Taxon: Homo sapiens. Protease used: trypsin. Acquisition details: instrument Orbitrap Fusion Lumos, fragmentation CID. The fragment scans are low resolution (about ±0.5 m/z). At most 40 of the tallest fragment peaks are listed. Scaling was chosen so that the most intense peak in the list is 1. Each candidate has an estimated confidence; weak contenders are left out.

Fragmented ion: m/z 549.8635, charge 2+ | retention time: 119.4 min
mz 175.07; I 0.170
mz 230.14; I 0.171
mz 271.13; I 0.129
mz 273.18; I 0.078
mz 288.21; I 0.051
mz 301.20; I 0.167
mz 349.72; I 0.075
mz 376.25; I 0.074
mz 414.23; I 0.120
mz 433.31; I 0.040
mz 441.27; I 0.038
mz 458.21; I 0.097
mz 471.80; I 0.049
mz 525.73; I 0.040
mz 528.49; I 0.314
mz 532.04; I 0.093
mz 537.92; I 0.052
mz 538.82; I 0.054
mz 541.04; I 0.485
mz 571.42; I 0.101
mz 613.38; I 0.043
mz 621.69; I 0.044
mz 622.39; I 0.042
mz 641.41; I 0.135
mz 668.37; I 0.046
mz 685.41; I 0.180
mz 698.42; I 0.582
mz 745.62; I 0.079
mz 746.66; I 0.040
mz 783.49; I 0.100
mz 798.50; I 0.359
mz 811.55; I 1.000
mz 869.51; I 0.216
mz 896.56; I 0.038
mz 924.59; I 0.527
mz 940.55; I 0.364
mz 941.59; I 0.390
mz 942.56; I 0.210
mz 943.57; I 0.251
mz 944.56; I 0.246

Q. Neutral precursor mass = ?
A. In daltons, 1097.712, from (m/z − 1.00728) × 2.

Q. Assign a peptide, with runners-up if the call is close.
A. (tmt)-ALNLGILR (99%)

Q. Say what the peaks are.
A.
* 175.07 = y1
* 230.14 = y4 2+
* 271.13 = y2-NH3
* 273.18 = a1
* 288.21 = y2
* 301.20 = b1
* 414.23 = b2
* 441.27 = y4-NH3
* 458.21 = y4
* 528.49 = b3
* 541.04 = prec-H2O 2+
* 571.42 = y5
* 613.38 = a4
* 641.41 = b4
* 668.37 = y6-NH3
* 685.41 = y6
* 698.42 = b5
* 783.49 = a6
* 798.50 = y7
* 811.55 = b6
* 896.56 = a7
* 924.59 = b7

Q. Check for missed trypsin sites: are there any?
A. No, none.

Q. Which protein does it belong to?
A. Intermembrane lipid transfer protein VPS13B (VPS13B, Q7Z7G8), residues 1609 to 1616.

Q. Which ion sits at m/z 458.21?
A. m/z 458.21 is y4: the last 4 residues (GILR), charge 1+.

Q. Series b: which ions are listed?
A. b1, b2, b3, b4, b5, b6 and b7.